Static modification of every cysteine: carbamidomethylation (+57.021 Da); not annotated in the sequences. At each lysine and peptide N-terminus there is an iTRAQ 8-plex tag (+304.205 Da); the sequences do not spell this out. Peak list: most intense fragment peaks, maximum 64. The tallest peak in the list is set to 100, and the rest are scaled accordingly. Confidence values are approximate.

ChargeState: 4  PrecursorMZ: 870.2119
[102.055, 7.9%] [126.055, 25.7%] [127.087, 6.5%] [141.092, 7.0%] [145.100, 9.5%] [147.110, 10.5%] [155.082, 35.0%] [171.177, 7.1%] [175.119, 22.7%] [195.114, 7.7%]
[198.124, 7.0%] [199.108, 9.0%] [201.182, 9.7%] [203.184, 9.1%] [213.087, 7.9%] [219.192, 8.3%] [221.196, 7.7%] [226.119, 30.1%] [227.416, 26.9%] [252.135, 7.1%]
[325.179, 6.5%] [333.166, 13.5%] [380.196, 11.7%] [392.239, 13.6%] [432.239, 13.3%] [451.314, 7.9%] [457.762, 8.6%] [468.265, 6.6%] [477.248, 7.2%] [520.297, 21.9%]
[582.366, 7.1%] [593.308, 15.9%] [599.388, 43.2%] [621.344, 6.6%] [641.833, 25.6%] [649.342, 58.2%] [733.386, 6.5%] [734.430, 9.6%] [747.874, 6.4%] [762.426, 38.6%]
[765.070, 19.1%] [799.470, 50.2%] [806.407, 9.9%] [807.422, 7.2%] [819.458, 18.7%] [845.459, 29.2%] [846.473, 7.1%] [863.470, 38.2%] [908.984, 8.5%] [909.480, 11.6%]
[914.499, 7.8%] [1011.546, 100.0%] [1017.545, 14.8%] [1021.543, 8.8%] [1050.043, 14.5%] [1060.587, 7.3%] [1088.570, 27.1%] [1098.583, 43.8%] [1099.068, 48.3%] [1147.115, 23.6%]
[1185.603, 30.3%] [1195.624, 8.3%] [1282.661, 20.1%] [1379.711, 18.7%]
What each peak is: E immonium 102.055, PG-CO internal 127.087, PG internal 155.082, y1 175.119, PP internal 195.114, PQ-CO internal 198.124, TP internal 199.108, DP internal 213.087, PQ internal 226.119, PPG internal 252.135, b1 392.239, PPGPQ internal 477.248, b2 520.297, y5-NH3 582.366, y5 599.388, a3 621.344, b3 649.342, a4 734.430, b4 762.426, y22³⁺ 765.070, y7 799.470, b5-H2O 845.459, b5 863.470, y17²⁺ 908.984, y17²⁺ isotope 909.480, y8 914.499, y9 1011.546, b7 1017.545, y19²⁺ 1021.543, y20²⁺ 1050.043, a8 1060.587, b8 1088.570, y21²⁺ 1098.583, y22²⁺ 1147.115, y23²⁺ 1195.624, b23²⁺ 1282.661
Top hit: SQELTPGAPPPGPQPRPPTAADPDAEPTLLR
Est. probability: 0.99
Close rivals: none
PTMs: only the fixed ones | Molecular formula: C146[13C]7H245N42[15N]O49 | Error: -0.6 ppm | Share of listed intensity explained: 67%

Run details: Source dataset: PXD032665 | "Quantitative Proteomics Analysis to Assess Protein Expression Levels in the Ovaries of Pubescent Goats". Sampled organism(s): Capra hircus. Enzymatic digestion was performed using trypsin. Instrument | Q Exactive HF.